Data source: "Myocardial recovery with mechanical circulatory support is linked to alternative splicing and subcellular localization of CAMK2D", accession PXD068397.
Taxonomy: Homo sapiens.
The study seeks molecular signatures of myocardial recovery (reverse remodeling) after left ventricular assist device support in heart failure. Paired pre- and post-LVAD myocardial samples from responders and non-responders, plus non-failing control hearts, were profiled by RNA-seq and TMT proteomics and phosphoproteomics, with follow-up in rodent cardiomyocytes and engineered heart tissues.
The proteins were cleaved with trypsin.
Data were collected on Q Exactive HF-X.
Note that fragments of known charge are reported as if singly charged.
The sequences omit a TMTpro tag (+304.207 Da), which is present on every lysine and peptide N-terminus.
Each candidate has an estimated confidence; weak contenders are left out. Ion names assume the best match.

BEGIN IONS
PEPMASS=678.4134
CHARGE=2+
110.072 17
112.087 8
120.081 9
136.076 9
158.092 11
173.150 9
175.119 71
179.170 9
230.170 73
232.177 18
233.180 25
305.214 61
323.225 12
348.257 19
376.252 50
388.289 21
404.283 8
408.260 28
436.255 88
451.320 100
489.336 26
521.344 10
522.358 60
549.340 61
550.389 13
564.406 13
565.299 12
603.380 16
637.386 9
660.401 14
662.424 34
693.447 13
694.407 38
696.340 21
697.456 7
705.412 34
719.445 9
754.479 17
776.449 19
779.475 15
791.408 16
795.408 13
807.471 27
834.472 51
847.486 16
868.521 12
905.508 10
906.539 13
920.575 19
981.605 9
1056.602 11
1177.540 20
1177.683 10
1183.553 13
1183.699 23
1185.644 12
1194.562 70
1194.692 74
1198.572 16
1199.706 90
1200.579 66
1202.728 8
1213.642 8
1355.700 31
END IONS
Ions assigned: 305.214 (cleaved tag); 408.260 (a1); 436.255 (b1); 451.320 (y1); 521.344 (a2); 522.358 (y2); 549.340 (b2); 637.386 (y3); 662.424 (b3); 694.407 (y4); 719.445 (b4); 834.472 (b5); 905.508 (b6); 920.575 (y6)
Top hit: MLLGDAK
Confidence in the match: very high, 99%
Also possible: none found
Chemical formula: C48[13C]14H108N10[15N]4O16S
Calculated monoisotopic mass: 1354.8140 Da
Backbone bonds with an ion: 6 of 6
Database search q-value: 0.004
Species: Homo sapiens
Measured neutral mass: 1354.812 Da
Cleavage: one end was not made by the enzyme
Order not shown by the fragments: none